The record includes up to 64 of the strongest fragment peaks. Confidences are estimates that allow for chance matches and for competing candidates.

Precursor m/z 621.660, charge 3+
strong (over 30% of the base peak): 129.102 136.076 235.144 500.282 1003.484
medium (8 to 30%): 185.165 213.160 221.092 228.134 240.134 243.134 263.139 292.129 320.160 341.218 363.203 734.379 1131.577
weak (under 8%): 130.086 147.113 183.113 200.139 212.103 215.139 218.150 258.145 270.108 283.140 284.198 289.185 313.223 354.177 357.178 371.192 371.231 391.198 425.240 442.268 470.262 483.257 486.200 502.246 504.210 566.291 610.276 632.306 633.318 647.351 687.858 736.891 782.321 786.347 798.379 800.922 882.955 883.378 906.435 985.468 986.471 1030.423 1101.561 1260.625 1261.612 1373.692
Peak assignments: 147.113 y1+, 218.150 y2+, 289.185 y3+, 500.282 y5+, 647.351 y6+, 734.379 y7+, 906.435 y9+, 1003.484 y10+, 502.246 y10++, 1131.577 y11+, 566.291 y11++, 1260.625 y12+, 736.891 y14++, 800.922 y16++, 263.139 b2+, 320.160 b3+, 391.198 b4+, 129.102 y1-H2O+, 130.086 y1-NH3+, 200.139 y2-H2O+, 483.257 y5-NH3+, 985.468 y10-H2O+, 235.144 a2+, 363.203 a4+, 185.165 int VL-CO, 212.103 int PN, 213.160 int VL, 215.139 int LE-CO, 221.092 int YG, 228.134 int GAV, 240.134 int EK-H2O, 243.134 int LE, 258.145 int EK, 270.108 int PGD, 283.140 int PNA, 284.198 int AVL, 292.129 int YGA, 341.218 int GAVL, 354.177 int PNAA, 371.231 int LEK, 504.210 int PGDSF, 136.076 imm Y, 986.471 y10-H2O+ 13C
Proposed sequence: VYGAVLEKPGDSFPNAAK
Match probability: 99%
Close rivals: none in contention
Modified residues: none; Intensity explained: 88%; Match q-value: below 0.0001; Observed mass: 1861.958 Da

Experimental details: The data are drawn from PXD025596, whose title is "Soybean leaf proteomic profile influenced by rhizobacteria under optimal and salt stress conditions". This sample is of Glycine max origin. Experimental condition: material: leaf; setting: growth chamber, vermiculite; time: 28 days after planting. Proteolytic enzyme: trypsin. Acquisition instrument: Q Exactive HF.